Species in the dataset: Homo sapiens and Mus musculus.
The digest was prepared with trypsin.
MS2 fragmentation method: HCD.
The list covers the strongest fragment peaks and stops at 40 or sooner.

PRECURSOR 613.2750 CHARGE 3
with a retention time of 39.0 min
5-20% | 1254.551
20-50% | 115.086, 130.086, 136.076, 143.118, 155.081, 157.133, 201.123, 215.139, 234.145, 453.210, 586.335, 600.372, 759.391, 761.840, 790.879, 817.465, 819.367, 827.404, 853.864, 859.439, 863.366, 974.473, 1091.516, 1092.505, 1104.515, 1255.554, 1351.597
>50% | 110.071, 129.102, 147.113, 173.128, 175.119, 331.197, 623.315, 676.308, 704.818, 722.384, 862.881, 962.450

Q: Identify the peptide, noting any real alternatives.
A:
  ISDNGPYECHVGIYDR	0.99

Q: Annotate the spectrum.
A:
* 110.071 = Imm-H
* 136.076 = Imm-Y
* 155.081 = GP internal
* 173.128 = a2+
* 175.119 = y1+
* 201.123 = b2+
* 453.210 = y3+
* 623.315 = y5+
* 676.308 = y11++
* 704.818 = y12++
* 722.384 = y6+
* 761.840 = y13++
* 853.864 = y15-H2O++
* 859.439 = y7+
* 962.450 = y8+
* 1254.551 = y10+
* 1255.554 = y10+ isotope